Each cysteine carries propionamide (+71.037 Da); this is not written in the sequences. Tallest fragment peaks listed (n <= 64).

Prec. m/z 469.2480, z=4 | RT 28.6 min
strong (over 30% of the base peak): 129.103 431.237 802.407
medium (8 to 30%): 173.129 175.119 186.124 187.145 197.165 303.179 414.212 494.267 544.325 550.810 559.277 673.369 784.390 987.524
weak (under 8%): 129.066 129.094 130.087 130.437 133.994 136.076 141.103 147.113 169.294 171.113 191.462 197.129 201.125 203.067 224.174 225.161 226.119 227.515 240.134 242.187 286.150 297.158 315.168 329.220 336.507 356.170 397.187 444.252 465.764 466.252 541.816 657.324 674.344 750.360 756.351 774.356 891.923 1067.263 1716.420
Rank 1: KLSDDNTIGKEEIQQR
Probability: 99%
Modified residues: none; Chemical formula: C77H132N24O30; Monoisotopic mass: 1872.9541 Da; Matched intensity: 63%; Cleavages seen: 13 of 15; Source protein: Spectrin alpha chain, non-erythrocytic 1 (SPTAN1, Q13813); Taxon: Homo sapiens; Observed mass: 1872.963 Da; Order not fixed by the main ion series: K1-L2, N6-T7
Assigned peaks:
802.407,y6
431.237,y3
494.267,y8++
186.124,internal GK
673.369,y5
175.119,y1
544.325,y4
303.179,y2
559.277,b5
550.810,y9++
414.212,y3-NH3
987.524,y8
173.129,internal LS-CO
784.390,y6-H2O
774.356,b7
297.158,internal GKE-H2O
756.351,b7-H2O
242.187,b2
465.764,y7++
203.067,internal SD
286.150,y2-NH3
444.252,b4
201.125,internal LS
657.324,b12-NH3++
171.113,internal IG
225.161,b2-NH3
329.220,b3
315.168,internal GKE
224.174,b2-H2O

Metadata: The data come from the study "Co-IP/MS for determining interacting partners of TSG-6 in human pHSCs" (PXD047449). Sample origin: Homo sapiens. Recorded for this sample: material: primary hepatic stellate cells; treatment: recombinant His-tagged TSG-6; time: 2 h; extract: anti-His tag co-immunoprecipitation. The peptides come from proteins digested with trypsin. The measurements used Orbitrap Fusion as the mass spectrometer and HCD for fragmentation.